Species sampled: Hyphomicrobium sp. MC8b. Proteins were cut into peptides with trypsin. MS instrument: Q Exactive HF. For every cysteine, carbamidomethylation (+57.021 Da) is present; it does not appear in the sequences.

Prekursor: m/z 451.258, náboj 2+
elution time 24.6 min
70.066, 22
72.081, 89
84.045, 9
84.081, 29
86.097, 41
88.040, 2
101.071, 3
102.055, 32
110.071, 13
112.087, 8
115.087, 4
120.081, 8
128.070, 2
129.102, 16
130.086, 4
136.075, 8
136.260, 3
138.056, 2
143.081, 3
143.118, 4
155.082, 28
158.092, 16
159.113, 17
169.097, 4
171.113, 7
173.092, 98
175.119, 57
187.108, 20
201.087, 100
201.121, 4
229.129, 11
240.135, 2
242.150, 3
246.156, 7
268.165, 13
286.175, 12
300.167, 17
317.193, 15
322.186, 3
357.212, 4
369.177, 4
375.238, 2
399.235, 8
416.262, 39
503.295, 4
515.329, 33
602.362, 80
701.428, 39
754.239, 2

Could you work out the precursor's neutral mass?
900.501 Da. Working: subtract the proton mass 1.00728 from the m/z, then multiply by 2.

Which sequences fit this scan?
AEVSVVAAR
Match confidence: very high, 99%
Next best: none in contention

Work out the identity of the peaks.
mz,ion
72.081,imm. V
84.045,imm. E-H2O
102.055,imm. E
112.087,imm. R-NH3
115.087,AA-CO internal
143.081,AA internal
143.118,VA-CO internal
158.092,y1-NH3
159.113,VS-CO internal
169.097,VS-H2O internal
171.113,VA internal
173.092,a2
175.119,y1
187.108,VS internal
201.087,b2
229.129,y2-NH3
242.150,VAA internal
246.156,y2
268.165,VSV-H2O internal
286.175,VSV internal
300.167,y3-NH3
317.193,y3
357.212,SVVA internal
369.177,b4-H2O
399.235,y4-NH3
416.262,y4
515.329,y5
602.362,y6
701.428,y7

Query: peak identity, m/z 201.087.
What appears at m/z 201.087 is b2, namely the first 2 residues (AE), charge 1+.

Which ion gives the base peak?
Ion b2 is the peak at m/z 201.087: the first 2 residues (AE), charge 1+.

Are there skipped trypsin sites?
No.